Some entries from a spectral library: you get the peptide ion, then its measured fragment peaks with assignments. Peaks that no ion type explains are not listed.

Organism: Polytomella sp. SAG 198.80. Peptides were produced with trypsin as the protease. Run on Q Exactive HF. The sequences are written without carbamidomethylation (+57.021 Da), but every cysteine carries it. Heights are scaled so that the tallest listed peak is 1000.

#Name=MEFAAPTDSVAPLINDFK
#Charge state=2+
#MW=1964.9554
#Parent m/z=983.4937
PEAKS
mz: 120.081; intensity: 24; ion: immonium F
mz: 129.103; intensity: 12; ion: y1-H2O
mz: 147.112; intensity: 13; ion: y1
mz: 183.149; intensity: 19; ion: int(PL-CO)
mz: 211.144; intensity: 40; ion: int(PL)
mz: 219.113; intensity: 16; ion: int(FA)
mz: 233.096; intensity: 14; ion: a2
mz: 261.090; intensity: 82; ion: b2
mz: 290.149; intensity: 26; ion: int(FAA)
mz: 294.181; intensity: 22; ion: y2
mz: 314.135; intensity: 26; ion: int(PTD)
mz: 330.144; intensity: 27; ion: int(EFA-H2O)
mz: 348.155; intensity: 29; ion: int(EFA)
mz: 401.169; intensity: 28; ion: int(PTDS)
mz: 408.159; intensity: 112; ion: b3
mz: 419.190; intensity: 40; ion: int(EFAA)
mz: 451.198; intensity: 22; ion: a4
mz: 479.194; intensity: 51; ion: b4
mz: 523.251; intensity: 112; ion: y4
mz: 636.333; intensity: 91; ion: y5
mz: 846.473; intensity: 849; ion: y7
mz: 917.505; intensity: 395; ion: y8
mz: 1416.724; intensity: 1000; ion: y13
How sure: probable

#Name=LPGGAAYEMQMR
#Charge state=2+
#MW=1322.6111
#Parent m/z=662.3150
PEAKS
mz: 136.076; intensity: 21; ion: immonium Y
mz: 175.119; intensity: 32; ion: y1
mz: 183.149; intensity: 12; ion: a2
mz: 212.103; intensity: 27; ion: int(PGG)
mz: 283.141; intensity: 29; ion: int(PGGA)
mz: 354.177; intensity: 19; ion: int(PGGAA)
mz: 434.215; intensity: 12; ion: y3
mz: 565.259; intensity: 66; ion: y4
mz: 605.773; intensity: 94; ion: y11^2+
mz: 694.300; intensity: 65; ion: y5
mz: 741.357; intensity: 29; ion: b8-H2O
mz: 857.362; intensity: 255; ion: y6
mz: 890.391; intensity: 52; ion: b9
mz: 928.399; intensity: 306; ion: y7
mz: 999.430; intensity: 71; ion: y8
mz: 1056.445; intensity: 232; ion: y9
mz: 1113.480; intensity: 1000; ion: y10
mz: 1210.521; intensity: 157; ion: y11
How sure: confident

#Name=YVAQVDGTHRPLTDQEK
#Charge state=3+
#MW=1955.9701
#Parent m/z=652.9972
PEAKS
mz: 129.102; intensity: 23; ion: y1-H2O
mz: 136.076; intensity: 124; ion: immonium Y
mz: 147.113; intensity: 14; ion: y1
mz: 200.103; intensity: 57; ion: int(AQ)
mz: 235.144; intensity: 257; ion: a2
mz: 258.145; intensity: 21; ion: y2-H2O
mz: 263.139; intensity: 83; ion: b2
mz: 276.155; intensity: 17; ion: y2
mz: 299.171; intensity: 20; ion: int(VAQ)
mz: 334.177; intensity: 16; ion: b3
mz: 387.187; intensity: 57; ion: y3-NH3
mz: 404.215; intensity: 41; ion: y3
mz: 452.234; intensity: 14; ion: int(GTHR)
mz: 519.242; intensity: 32; ion: y4
mz: 562.293; intensity: 30; ion: y9^2+
mz: 620.286; intensity: 62; ion: y5
mz: 632.321; intensity: 51; ion: y11-H2O^2+
mz: 641.331; intensity: 400; ion: y11^2+
mz: 684.321; intensity: 19; ion: int(PLTDQE)
mz: 689.830; intensity: 51; ion: y12-H2O^2+
mz: 698.844; intensity: 284; ion: y12^2+
mz: 739.366; intensity: 89; ion: y13-H2O^2+
mz: 748.377; intensity: 457; ion: y13^2+
mz: 803.897; intensity: 291; ion: y14-NH3^2+
mz: 812.409; intensity: 165; ion: y14^2+
mz: 830.419; intensity: 354; ion: y7
mz: 838.912; intensity: 154; ion: y15-H2O^2+
mz: 847.925; intensity: 1000; ion: y15^2+
mz: 897.458; intensity: 83; ion: y16^2+
mz: 986.519; intensity: 127; ion: y8
mz: 1123.585; intensity: 137; ion: y9
mz: 1281.651; intensity: 247; ion: y11
mz: 1396.671; intensity: 301; ion: y12
mz: 1495.753; intensity: 242; ion: y13
How sure: confident